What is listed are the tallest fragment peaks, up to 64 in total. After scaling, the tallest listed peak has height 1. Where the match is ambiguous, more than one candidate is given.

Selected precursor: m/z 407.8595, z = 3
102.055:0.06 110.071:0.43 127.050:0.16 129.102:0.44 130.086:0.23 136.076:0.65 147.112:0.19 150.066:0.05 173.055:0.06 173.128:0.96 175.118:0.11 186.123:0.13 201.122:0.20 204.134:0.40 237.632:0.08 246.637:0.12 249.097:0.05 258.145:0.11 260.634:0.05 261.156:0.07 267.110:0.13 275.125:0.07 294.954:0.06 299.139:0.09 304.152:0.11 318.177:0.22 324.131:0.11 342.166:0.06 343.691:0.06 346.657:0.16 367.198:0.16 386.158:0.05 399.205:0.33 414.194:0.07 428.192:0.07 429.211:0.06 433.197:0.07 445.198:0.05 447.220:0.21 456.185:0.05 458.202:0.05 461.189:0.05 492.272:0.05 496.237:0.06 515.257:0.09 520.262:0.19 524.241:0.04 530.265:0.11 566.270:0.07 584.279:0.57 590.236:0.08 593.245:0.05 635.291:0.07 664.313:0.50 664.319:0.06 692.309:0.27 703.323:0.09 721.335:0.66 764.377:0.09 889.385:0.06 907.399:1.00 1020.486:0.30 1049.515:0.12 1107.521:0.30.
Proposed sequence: GDERPHYYGK
Posterior probability: 0.99
PTMs: none
Molecular formula: C54H76N16O17
Calculated monoisotopic mass: 1220.5574 Da
Precursor mass error: -0.6 ppm
Cleavages seen: 6 of 9
Residues whose order the peaks leave open: G1-D2, E3-R4, P5-H6
Matched peaks:
147.112,y1
204.134,y2
367.198,y3
530.265,y4
764.377,y6
1049.515,y8
173.055,b2
458.202,b4
692.309,b6
346.657,b6^2
428.192,b7^2
129.102,y1-H2O
130.086,y1-NH3
186.123,y2-H2O
664.313,a6
520.262,int. ERPH
102.055,Imm-E
110.071,Imm-H
136.076,Imm-Y

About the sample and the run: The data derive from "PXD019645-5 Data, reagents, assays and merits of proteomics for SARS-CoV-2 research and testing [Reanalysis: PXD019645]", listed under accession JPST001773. The digestion used trypsin. What were the spectra measured on? Orbitrap Fusion Lumos.